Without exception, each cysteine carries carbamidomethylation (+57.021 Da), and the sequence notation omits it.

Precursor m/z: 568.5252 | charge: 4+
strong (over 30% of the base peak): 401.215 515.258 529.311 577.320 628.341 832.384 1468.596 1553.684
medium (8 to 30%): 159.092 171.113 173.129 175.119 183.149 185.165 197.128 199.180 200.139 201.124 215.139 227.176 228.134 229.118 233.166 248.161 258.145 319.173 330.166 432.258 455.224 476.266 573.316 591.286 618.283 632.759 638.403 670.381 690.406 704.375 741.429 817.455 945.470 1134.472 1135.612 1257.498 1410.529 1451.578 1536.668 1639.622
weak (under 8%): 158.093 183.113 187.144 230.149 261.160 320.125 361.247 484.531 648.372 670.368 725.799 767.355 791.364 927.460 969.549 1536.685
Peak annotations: 248.16: y2+ | 361.25: y3+ | 476.27: y4+ | 577.32: y5+ | 690.41: y6+ | 1257.50: b11+ | 1468.60: b13+ | 791.36: b14++ | 230.15: y2-H2O+ | 1451.58: b13-NH3+ | 725.80: b13-H2O++ | 330.17: internal LTD | 159.09: imm(W)
Call: KIWCFGPDGTGPNILTDITK plus a potassium ion in place of a proton (+37.956 Da), site not determined - 40%
Precursor neutral mass: 2270.072 Da

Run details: In terms of species, the sample is from Mus musculus. Experimental condition: strain: NOD; material: pancreatic islets. Digestion: trypsin. Mass spectrometer used: timsTOF. Note that fragments of known charge are reported as if singly charged.